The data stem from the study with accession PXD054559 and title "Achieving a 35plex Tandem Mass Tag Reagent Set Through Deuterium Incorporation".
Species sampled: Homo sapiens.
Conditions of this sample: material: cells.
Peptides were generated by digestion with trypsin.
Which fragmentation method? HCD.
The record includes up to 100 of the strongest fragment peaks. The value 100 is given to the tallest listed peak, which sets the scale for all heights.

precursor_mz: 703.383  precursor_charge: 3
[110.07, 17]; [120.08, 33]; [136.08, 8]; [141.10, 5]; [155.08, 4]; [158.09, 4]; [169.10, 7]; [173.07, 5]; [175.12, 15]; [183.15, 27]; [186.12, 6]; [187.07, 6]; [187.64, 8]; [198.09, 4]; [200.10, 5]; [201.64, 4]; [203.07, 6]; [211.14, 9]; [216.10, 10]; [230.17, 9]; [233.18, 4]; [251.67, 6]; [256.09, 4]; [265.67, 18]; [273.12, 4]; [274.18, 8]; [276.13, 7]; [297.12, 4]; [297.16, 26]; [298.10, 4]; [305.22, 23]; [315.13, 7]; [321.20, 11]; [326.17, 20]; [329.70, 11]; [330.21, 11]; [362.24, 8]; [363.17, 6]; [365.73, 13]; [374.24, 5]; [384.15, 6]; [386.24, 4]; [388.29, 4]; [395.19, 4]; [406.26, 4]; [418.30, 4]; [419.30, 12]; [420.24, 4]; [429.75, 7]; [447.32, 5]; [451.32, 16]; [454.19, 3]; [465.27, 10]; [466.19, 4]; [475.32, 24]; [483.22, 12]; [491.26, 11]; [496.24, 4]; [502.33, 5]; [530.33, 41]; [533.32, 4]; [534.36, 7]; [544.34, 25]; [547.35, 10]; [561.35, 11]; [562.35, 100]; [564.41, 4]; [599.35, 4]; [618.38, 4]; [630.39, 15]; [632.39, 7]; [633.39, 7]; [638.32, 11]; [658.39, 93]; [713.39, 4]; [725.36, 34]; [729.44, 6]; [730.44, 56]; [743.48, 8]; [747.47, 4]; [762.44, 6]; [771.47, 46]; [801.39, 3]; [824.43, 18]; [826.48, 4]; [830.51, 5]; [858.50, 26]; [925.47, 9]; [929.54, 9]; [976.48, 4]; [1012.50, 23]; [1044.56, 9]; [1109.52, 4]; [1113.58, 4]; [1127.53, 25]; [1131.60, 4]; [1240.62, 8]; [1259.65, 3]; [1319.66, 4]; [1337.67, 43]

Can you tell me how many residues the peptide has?
It has 17 residues.

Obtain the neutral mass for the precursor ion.
2107.127 Da, from (m/z − 1.00728) × 3.

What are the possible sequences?
[TMTpro]-PQQIPIDSTVSFGASTR
Assignment confidence: very strong, 99%

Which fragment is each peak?
120.08 (imm. F); 158.09 (y1-17); 175.12 (y1); 198.09 (int GAS-18); 216.10 (int GAS); 276.13 (int FGA); 305.22 (cleaved tag); 326.17 (int PID); 363.17 (int SFGA); 491.26 (y5); 502.33 (a2); 530.33 (b2); 630.39 (a3); 638.32 (y6); 658.39 (b3); 725.36 (y7); 743.48 (a4); 771.47 (b4); 824.43 (y8); 925.47 (y9); 1012.50 (y10); 1109.52 (y11-18); 1127.53 (y11); 1240.62 (y12); 1319.66 (y13-18); 1337.67 (y13)

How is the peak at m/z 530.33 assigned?
The peak at m/z 530.33 belongs to b2, i.e. the first 2 residues (PQ), charge 1+.

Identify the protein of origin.
Nuclear inhibitor of protein phosphatase 1 (PPP1R8, Q12972), residues 106 to 122.

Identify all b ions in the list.
b2, b3 and b4.

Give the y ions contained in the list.
y1, y5, y6, y7, y8, y9, y10, y11, y12 and y13.